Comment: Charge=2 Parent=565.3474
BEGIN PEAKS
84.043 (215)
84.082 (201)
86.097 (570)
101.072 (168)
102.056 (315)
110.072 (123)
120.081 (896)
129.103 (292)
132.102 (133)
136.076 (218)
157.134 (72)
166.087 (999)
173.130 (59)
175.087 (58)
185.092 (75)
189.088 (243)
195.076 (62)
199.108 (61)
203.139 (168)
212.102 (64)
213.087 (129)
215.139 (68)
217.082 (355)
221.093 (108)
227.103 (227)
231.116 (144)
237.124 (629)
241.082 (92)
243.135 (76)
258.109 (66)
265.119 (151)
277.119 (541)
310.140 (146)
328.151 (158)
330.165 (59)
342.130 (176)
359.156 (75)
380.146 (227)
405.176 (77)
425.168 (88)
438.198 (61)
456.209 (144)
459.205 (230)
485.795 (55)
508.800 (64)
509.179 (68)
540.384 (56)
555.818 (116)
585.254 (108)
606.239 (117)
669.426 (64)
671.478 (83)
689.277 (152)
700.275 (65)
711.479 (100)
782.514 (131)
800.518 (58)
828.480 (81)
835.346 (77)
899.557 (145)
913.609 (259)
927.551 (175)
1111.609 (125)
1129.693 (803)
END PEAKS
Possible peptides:
  SELEKKLVAI (prob. 99%)
Calculated monoisotopic mass: 1128.6754 Da | Share of listed intensity explained: 27% | Bonds covered: 6 of 9 | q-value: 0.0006 | From protein: Nuclear pore complex protein Nup205 (NUP205, Q92621) | Protein's organism: Homo sapiens | Observed mass: 1128.680 Da | Residues whose order the peaks leave open: S1-E2, K5-L7
Fragment ions: Imm-K-NH3 84.08, Imm-L/I 86.10, Imm-E 102.06, y1 132.10, a2 189.09, y2 203.14, b2 217.08, b3 330.17, b4 459.21, y6 671.48, y7-H2O 782.51, y7 800.52, b7 828.48, a8 899.56, y8 913.61, b8 927.55

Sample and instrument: The biological source of the sample is Homo sapiens. Sample details: extract: MHC class I immunoprecipitated peptides. Enzyme field: none; sample not digested. Instrument used: orbitrap.